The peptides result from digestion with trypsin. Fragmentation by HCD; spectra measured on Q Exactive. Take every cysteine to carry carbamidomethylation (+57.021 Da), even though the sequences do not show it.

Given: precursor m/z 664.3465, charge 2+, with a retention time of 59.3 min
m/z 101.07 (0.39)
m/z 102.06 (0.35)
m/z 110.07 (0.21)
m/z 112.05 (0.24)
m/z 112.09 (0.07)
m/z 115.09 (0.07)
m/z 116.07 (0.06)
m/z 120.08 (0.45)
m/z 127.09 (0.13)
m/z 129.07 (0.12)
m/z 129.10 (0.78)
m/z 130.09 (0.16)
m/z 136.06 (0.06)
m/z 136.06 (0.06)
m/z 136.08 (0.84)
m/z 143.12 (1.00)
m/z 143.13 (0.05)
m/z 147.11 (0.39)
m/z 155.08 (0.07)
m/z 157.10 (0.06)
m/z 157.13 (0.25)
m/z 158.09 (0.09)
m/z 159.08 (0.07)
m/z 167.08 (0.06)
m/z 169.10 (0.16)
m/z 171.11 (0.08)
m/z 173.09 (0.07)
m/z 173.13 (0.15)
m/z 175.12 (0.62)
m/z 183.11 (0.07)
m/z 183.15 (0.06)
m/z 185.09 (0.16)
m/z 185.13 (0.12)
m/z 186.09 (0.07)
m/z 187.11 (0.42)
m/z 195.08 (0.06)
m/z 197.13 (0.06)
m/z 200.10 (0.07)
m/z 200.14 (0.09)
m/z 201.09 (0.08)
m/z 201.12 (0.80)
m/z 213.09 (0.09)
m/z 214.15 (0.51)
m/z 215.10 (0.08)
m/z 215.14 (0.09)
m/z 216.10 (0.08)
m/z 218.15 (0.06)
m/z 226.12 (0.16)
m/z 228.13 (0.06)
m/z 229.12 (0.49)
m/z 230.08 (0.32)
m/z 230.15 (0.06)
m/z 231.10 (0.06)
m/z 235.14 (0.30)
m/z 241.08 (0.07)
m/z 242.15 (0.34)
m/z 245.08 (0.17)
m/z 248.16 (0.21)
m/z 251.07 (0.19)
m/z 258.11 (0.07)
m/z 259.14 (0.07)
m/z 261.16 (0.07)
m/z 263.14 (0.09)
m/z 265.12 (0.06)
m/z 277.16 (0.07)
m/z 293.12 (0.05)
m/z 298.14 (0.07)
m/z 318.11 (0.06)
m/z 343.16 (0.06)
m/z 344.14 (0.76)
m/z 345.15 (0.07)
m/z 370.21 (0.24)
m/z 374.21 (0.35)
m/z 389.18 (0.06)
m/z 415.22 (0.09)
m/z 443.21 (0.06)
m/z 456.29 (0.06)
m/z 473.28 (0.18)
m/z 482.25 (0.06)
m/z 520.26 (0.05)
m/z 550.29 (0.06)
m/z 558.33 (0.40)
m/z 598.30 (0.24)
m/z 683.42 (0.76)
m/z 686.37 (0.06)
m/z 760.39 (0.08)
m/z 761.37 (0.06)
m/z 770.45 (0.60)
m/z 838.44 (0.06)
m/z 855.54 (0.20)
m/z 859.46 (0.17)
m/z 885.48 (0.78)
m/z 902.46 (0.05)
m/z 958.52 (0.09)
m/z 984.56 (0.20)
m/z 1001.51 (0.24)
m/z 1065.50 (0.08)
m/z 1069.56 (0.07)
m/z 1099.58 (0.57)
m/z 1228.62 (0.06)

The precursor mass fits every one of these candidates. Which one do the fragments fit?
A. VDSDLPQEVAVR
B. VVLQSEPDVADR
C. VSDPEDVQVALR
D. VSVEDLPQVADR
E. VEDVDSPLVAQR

E, VEDVDSPLVAQR. Ion types: b and y; matched: 3 for A, 2 for B, 3 for C, 4 for D and 13 for E.

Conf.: 99%
Peak annotations: 201.12 a2; 885.48 y8; 683.42 y6; 344.14 b3; 175.12 y1; 770.45 y7; 1099.58 y10; 229.12 b2; 101.07 immonium Q; 374.21 y3; 102.06 immonium E; 984.56 y9; 473.28 y4; 415.22 a4; 158.09 y1-NH3; 112.09 immonium R-NH3; 1228.62 y11; 443.21 b4; 550.29 y10^2